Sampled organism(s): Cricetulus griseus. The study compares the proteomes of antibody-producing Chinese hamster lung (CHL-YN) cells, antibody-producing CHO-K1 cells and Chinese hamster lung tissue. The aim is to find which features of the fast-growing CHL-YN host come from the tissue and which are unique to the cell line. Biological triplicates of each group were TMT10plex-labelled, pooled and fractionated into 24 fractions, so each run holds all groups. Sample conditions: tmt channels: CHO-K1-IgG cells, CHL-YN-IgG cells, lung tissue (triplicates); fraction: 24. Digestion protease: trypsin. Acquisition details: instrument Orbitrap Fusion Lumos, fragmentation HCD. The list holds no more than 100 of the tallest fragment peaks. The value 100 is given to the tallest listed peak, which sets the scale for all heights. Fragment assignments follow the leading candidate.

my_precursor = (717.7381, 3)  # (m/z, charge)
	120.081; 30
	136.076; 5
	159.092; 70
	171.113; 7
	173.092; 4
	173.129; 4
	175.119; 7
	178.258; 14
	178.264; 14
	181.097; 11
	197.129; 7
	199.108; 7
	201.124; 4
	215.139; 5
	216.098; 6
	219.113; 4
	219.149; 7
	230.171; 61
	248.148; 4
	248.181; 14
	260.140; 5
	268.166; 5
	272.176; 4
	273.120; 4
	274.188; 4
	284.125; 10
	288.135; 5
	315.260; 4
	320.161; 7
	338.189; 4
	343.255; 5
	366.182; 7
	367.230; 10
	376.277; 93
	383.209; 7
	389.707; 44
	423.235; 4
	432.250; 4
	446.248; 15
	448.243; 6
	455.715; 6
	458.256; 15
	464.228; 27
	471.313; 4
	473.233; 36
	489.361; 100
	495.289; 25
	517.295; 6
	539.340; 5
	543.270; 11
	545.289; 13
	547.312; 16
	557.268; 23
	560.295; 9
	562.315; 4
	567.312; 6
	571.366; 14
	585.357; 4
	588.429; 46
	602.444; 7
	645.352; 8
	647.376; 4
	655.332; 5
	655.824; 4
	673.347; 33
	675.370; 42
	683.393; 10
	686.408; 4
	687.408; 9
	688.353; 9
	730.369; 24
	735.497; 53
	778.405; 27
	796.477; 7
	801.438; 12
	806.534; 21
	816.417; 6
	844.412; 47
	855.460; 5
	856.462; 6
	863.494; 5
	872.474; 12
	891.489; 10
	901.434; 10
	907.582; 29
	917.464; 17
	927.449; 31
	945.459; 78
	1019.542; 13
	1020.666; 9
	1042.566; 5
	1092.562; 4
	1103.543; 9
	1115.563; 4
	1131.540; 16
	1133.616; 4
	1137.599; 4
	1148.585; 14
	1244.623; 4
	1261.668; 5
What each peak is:
* 376.277 = y1 +K[+229.1629]
* 489.361 = y2 +L
* 588.429 = y3 +V
* 735.497 = y4 +F
* 806.534 = y5 +A
* 907.582 = y6 +T
* 1020.666 = y7 +L
* 458.256 = b3 +[+229.1629]-GGN
* 545.289 = b4 +S
* 673.347 = b5 +Q
* 730.369 = b6 +G
* 844.412 = b7 +N
* 945.459 = b8 +T
* 1131.540 = b9 +W
* 1244.623 = b10 +L
* 655.332 = b5-H2O
* 927.449 = b8-H2O
* 517.295 = a4
* 645.352 = a5
* 816.417 = a7
* 917.464 = a8
* 1103.543 = a9
* 173.092 = int. TA
* 197.129 = int. LT-H2O
* 215.139 = int. LT
* 216.098 = int. SQ
* 219.113 = int. AF
* 260.140 = int. TW-CO
* 273.120 = int. SQG
* 288.135 = int. TW
* 320.161 = int. TAF
* 120.081 = imm(F)
* 159.092 = imm(W)
* 230.171 = whole tag
ID: [+229.1629]-GGNSQGNTWLTAFVLK[+229.1629], 99%
Molecular formula: C92[13C]8H157N23[15N]2O27; Calculated monoisotopic mass: 2150.1890 Da; Precursor error: +1.6 ppm; Share of listed intensity explained: 57%; Bonds covered: 13 of 15; Measured neutral mass: 2150.192 Da; Residues the ladder does not order: G1-N3